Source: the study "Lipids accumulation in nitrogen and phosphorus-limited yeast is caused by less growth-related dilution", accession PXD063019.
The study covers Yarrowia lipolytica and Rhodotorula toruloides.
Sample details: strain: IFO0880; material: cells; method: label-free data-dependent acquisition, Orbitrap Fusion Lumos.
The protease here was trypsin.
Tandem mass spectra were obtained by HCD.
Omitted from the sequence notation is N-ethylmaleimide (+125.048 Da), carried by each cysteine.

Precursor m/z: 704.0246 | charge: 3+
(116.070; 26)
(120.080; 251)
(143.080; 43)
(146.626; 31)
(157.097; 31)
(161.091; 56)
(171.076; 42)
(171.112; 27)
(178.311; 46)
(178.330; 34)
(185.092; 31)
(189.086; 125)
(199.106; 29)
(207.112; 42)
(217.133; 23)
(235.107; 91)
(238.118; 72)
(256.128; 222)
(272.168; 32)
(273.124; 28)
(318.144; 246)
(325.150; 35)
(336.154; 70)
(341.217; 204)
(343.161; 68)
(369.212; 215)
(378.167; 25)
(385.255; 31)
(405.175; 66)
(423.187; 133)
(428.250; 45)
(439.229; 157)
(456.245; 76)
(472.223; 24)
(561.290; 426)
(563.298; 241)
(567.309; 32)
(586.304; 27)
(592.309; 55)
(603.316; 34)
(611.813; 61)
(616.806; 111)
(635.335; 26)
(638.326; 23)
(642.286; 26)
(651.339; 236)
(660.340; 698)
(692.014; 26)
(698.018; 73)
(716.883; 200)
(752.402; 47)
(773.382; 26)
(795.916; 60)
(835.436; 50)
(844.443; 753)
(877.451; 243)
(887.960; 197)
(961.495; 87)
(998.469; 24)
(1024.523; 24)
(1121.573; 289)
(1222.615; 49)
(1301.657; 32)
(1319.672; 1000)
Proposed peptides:
#1 STFSPSAIPTPFPEHELPR (confident)
Modified residues: none
Formula: C97H144N24O29
Monoisotopic mass: 2109.0531 Da
Precursor error: -0.5 ppm
Cleavages seen: 12 of 18
Labelled peaks:
imm F 120.08
int SP-CO 157.10
a2 161.09
b2-H2O 171.08
int PT-CO 171.11
int SP 185.09
b2 189.09
int PT 199.11
int FS-CO 207.11
int FS 235.11
int PSA-H2O 238.12
int PSA 256.13
b3-H2O 318.14
b3 336.15
int SPSA 343.16
int PSAI 369.21
y3 385.26
b4-H2O 405.18
b4 423.19
y7^2 439.23
y9^2 561.29
int PSAIPT 567.31
y16^3 592.31
y10^2 611.81
y11-H2O^2 651.34
y11^2 660.34
prec-H2O^3 698.02
y12^2 716.88
y13^2 752.40
b8-H2O 773.38
y14^2 795.92
y15-H2O^2 835.44
y15^2 844.44
y7 877.45
y16^2 887.96
y17^2 961.50
y8 1024.52
y9 1121.57
y10 1222.62
y11-H2O 1301.66
y11 1319.67